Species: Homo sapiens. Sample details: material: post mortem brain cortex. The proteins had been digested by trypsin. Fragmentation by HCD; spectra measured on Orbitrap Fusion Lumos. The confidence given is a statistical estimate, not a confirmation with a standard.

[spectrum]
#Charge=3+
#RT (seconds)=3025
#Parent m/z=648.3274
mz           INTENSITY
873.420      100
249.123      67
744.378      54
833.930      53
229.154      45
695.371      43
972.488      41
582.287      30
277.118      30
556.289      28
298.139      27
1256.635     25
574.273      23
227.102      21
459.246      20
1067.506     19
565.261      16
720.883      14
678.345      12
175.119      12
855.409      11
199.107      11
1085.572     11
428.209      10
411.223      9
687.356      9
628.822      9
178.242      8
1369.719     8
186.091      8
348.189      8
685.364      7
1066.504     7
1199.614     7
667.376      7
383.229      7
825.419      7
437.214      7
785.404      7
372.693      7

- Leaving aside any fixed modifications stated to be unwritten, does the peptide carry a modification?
  Nope.

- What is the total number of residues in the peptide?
  17 amino acid residues.

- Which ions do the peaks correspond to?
  175.12 y(1), 199.11 internal-EP-CO, 227.10 internal-EP, 249.12 a(2), 277.12 b(2), 298.14 internal-PEA, 372.69 y(6)(2+), 411.22 internal-PEAL, 428.21 y(7)-H2O(2+), 437.21 y(7)(2+), 459.25 y(3), 556.29 y(15)(3+), 574.27 y(4), 582.29 internal-PEALGN, 628.82 y(11)(2+), 685.36 y(12)(2+), 687.36 y(5), 720.88 y(13)(2+), 744.38 y(6), 785.40 y(14)(2+), 825.42 y(15)-NH3(2+), 833.93 y(15)(2+), 855.41 y(7)-H2O, 873.42 y(7), 972.49 y(8), 1085.57 y(9)

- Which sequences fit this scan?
  FEPEALGNLVEGLDFHR
ID confidence: 0.99